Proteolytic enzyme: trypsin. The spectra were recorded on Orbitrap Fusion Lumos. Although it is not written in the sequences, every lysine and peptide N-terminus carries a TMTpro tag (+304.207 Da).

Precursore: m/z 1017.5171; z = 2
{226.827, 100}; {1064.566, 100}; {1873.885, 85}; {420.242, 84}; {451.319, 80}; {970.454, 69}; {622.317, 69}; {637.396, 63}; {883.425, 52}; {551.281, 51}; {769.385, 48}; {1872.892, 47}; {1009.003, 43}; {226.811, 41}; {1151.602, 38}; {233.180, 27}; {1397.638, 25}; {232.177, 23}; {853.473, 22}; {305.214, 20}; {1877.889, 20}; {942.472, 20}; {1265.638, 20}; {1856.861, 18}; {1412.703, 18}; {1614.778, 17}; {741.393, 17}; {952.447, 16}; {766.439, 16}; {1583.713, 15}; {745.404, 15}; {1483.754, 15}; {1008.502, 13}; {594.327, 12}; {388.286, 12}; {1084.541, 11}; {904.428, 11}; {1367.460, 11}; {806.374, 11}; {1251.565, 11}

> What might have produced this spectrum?
* DMAFNSPNSEWK [99%]

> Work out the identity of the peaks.
whole tag: 305.214
b_1+: 420.242
y_1+: 451.319
b_2+: 551.281
a_3+: 594.327
b_3+: 622.317
y_2+: 637.396
a_4+: 741.393
y_3+: 766.439
b_4+: 769.385
y_4+: 853.473
b_5+: 883.425
b_6-H2O+: 952.447
b_6+: 970.454
p-H2O++: 1008.502
p-NH3++: 1009.003
y_6+: 1064.566
y_7+: 1151.602
b_9-NH3+: 1251.565
y_8+: 1265.638
b_10+: 1397.638
y_9+: 1412.703
y_10+: 1483.754
b_11+: 1583.713
y_11+: 1614.778

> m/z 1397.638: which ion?
The identity of the m/z 1397.638 peak is b_10+: the first 10 residues (DMAFNSPNSE), charge 1+.

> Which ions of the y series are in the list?
y1, y2, y3, y4, y6, y7, y8, y9, y10 and y11.

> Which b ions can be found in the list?
b1, b2, b3, b4, b5, b6, b10 and b11.

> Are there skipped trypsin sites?
Zero missed sites.